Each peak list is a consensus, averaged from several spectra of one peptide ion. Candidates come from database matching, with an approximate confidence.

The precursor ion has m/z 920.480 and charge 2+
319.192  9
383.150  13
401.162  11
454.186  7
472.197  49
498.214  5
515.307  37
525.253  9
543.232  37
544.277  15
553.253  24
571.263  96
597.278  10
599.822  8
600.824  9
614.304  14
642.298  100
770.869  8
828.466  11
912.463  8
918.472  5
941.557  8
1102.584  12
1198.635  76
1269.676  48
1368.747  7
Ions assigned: 642.298 is b7, 571.263 is b6, 1198.635 is y11, 472.197 is b5, 1269.676 is y12, 515.307 is y5, 553.253 is b6-H2O, 614.304 is a7, 383.150 is b4-H2O, 828.466 is y8, 401.162 is b4, 319.192 is y3, 941.557 is y9, 599.822 is y11^2, 454.186 is b5-H2O, 1368.747 is y13
Candidates: {"EAEAAVAPC[+57.0215]LAELPVTAK": 0.90}
Molecular formula: C80H134N20O27S | Calculated monoisotopic mass: 1838.9448 Da | Intensity explained: 81% | Order not shown by the fragments: E1-A4, P8-C9, A11-L13, P14-V15, T16-K18

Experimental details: The sample derives from Zea mays. How were the ions fragmented? By CID.